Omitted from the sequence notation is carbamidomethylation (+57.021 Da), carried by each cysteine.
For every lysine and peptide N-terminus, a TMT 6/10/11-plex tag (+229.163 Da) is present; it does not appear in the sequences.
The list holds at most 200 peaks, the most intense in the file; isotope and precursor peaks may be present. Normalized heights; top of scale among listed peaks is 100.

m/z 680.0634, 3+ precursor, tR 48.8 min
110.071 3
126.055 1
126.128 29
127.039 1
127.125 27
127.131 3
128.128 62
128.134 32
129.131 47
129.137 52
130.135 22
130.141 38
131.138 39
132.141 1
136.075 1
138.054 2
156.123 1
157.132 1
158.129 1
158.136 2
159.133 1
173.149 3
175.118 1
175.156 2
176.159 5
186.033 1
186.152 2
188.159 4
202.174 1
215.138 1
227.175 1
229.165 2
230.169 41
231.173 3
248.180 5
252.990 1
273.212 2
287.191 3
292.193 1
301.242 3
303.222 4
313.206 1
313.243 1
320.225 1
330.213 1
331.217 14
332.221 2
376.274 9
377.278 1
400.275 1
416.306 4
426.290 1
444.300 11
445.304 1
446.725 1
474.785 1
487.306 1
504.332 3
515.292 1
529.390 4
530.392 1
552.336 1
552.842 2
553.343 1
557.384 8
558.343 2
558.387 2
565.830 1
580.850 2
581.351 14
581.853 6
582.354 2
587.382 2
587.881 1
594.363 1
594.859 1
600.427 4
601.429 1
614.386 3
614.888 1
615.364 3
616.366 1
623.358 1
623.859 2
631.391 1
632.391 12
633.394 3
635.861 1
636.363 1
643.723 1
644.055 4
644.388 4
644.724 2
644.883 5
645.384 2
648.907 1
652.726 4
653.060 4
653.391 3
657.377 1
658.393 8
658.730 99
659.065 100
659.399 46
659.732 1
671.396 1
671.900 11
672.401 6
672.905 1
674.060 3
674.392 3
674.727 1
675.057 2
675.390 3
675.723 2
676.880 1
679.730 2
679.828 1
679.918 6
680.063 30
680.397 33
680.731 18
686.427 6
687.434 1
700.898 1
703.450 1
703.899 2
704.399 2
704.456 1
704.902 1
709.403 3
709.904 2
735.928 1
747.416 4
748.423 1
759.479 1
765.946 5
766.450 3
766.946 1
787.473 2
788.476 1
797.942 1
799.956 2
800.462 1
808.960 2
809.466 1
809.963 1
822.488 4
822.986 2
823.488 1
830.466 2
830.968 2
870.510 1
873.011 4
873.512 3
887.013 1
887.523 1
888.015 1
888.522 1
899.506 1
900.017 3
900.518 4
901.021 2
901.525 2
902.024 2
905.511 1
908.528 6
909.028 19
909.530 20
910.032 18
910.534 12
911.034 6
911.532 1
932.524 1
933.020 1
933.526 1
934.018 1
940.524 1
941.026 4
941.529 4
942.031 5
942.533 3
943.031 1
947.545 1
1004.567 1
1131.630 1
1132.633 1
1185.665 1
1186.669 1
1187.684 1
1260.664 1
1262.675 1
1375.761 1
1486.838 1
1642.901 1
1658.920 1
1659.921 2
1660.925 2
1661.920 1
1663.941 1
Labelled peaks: 376.274 y1 +K; 504.332 y2 +Q; 632.391 y3 +Q; 747.416 y4 +D; 552.842 y5 2+ +K; 676.880 y7 2+ +TM[Oxidation]; 797.942 y9 2+ +IE; 331.217 b1 +T; 444.300 b2 +I; 557.384 b3 +I; 686.427 b4 +E; 787.473 b5 +T; 703.899 b8 2+ +M[Oxidation]KD; 487.306 y2-NH3; 615.364 y3-NH3; 644.883 y7-CH4SO 2+; 765.946 y9-CH4SO 2+; 426.290 b2-H2O; 870.510 b6-CH4SO; 303.222 a1; 416.306 a2; 529.390 a3; 759.479 a5; 658.730 precursor-CH4SO 3+; 674.060 precursor-H2O 3+; 680.063 precursor 3+; 230.169 tag ion; 126.128 reporter; 127.125 reporter; 127.131 reporter; 128.128 reporter; 128.134 reporter; 129.131 reporter; 129.137 reporter; 130.135 reporter; 130.141 reporter; 131.138 reporter; 132.141 reporter iso1; 231.173 tag ion iso1; 332.221 b1 iso1; 377.278 y1 iso1; 445.304 b2 iso1; 530.392 a3 iso1; 553.343 y5 2+ iso1; 558.387 b3 iso1; 616.366 y3-NH3 iso1; 633.394 y3 iso1; 645.384 y7-CH4SO 2+ iso1; 659.065 precursor-CH4SO 3+ iso1; 659.399 precursor-CH4SO 3+ iso2; 659.732 precursor-CH4SO 3+ iso3; 674.392 precursor-H2O 3+ iso1; 674.727 precursor-H2O 3+ iso2; 675.057 precursor-H2O 3+ iso3; 680.397 precursor 3+ iso1; 680.731 precursor 3+ iso2; 687.434 b4 iso1; 704.399 b8 2+ iso1; 704.902 b8 2+ iso2; 748.423 y4 iso1; 766.450 y9-CH4SO 2+ iso1; 766.946 y9-CH4SO 2+ iso2; 788.476 b5 iso1
Suggested sequence: TIIETM[Oxidation]KDQQK (confidence 99%)
Precursor error: -3.2 ppm; Intensity explained: 71%; Protein: SH3 domain-containing kinase-binding protein 1 (Sh3kbp1, Q8R550); Protein positions: 665-675; Organism: Mus musculus; Precursor neutral mass: 2037.168 Da

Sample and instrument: Derived from Mus musculus. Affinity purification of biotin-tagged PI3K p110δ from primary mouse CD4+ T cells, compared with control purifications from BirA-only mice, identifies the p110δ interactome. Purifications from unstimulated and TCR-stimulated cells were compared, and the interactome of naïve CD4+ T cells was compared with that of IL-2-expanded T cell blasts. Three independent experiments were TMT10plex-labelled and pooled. Sample details: material: CD4+ T cell blasts; extract: streptavidin affinity purification; mixed: p110δ-AviTag vs control pull-down, unstimulated vs TCR-stimulated. The digest was prepared with trypsin. MS2 spectra: HCD, acquired on Q Exactive Plus.